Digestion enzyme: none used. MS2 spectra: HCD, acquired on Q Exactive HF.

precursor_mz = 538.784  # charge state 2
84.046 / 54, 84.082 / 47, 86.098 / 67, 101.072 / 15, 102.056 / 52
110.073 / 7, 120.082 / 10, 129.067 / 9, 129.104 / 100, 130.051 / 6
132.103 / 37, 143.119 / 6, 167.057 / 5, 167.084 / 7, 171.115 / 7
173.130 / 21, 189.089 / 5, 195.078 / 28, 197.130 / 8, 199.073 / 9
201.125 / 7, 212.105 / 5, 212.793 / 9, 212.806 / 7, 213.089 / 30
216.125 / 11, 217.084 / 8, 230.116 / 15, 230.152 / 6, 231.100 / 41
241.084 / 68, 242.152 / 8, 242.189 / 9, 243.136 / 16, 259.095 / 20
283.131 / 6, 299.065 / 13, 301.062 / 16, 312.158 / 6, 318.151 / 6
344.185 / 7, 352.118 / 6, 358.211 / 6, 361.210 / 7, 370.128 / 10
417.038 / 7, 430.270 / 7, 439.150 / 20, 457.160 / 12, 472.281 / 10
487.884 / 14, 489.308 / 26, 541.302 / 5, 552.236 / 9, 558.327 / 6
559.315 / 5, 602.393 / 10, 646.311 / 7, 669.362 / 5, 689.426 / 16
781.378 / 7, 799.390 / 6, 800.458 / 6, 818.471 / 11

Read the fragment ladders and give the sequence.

The 2+ precursor ion, m/z 538.784, has neutral mass 1075.553 Da.

Reading from the C-terminal end, the y series starts at water plus a proton (19.018):
y1 132.103: +113.085 = L/I
y3 361.210: +229.107 = a gap consistent with Q + T
y4 489.308: +128.098 = K
y5 602.393: +113.085 = L/I
y6 689.426: +87.033 = S
y7 818.471: +129.045 = E
Gap between the last y ion and the whole peptide (MH+): 258.09 = maybe E + E

These singly charged ions give only part of the sequence: [258.09 Da]ESLK[229.107 Da]L. Mass does not tell L from I, so L stands for either.

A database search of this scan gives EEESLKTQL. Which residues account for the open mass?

258.09: EE, 258.085 by calculation
229.107: TQ, 229.106 by calculation
Whole peptide: calculated 1075.540 Da, measured 1075.553.

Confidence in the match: 99%
Peak annotations: 241.084 b(2)-18 | 86.098 Imm-L/I | 84.046 Imm-E-18 | 102.056 a(1) | 84.082 Imm-K-17 | 231.100 a(2) | 132.103 y(1) | 489.308 y(4) | 173.130 internal SL-28 | 259.095 b(2) | 243.136 y(2)-17 | 689.426 y(6) | 101.072 Imm-Q | 230.116 internal TQ | 457.160 b(4)-18 | 818.471 y(7) | 472.281 y(4)-17 | 602.393 y(5) | 370.128 b(3)-18 | 199.073 internal ES-18 | 242.189 internal LK | 242.152 y(2)-18 | 217.084 internal ES | 344.185 y(3)-17 | 361.210 y(3) | 201.125 internal SL | 430.270 internal SLKT | 358.211 internal KTQ | 230.152 internal KT | 799.390 b(7)-18 | 800.458 y(7)-18 | 189.089 internal ES-28 | 212.105 internal TQ-18